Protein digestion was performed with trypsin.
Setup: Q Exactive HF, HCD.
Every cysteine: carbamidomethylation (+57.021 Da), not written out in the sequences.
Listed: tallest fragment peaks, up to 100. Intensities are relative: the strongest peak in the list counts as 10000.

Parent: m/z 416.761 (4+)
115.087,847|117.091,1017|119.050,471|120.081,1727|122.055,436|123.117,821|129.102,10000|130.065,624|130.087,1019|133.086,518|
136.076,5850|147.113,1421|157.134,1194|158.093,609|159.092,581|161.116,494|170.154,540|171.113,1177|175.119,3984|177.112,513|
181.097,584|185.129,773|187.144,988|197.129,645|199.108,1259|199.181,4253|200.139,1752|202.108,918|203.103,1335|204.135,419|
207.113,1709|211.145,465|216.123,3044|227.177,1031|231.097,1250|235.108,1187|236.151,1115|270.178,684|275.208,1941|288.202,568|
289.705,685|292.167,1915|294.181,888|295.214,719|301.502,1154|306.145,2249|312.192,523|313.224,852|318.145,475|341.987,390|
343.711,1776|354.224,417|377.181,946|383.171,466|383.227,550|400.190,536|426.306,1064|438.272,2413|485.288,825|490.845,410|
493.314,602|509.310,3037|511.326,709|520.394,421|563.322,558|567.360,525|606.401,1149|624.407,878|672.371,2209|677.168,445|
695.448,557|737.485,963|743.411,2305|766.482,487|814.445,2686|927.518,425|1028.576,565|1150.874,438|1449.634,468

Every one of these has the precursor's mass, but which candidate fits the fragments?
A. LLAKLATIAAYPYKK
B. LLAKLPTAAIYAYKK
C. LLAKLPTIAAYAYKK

It's C: LLAKLPTIAAYAYKK.

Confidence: near certain
Peak labels:
y1 147.11
y2 275.21
y3 438.27
y4 509.31
y5 672.37
y6 743.41
y7 814.45
y8 927.52
y9 1028.58
y10(2+) 563.32
b2 227.18
b4 426.31
b7 737.49
y1-18 129.10
y1-17 130.09
a2 199.18
internal-LPT-18 294.18
internal-AAY 306.15
internal-LPT 312.19
internal-LAK 313.22
internal-AAYA 377.18
internal-PTIA 383.23
Imm-Y 136.08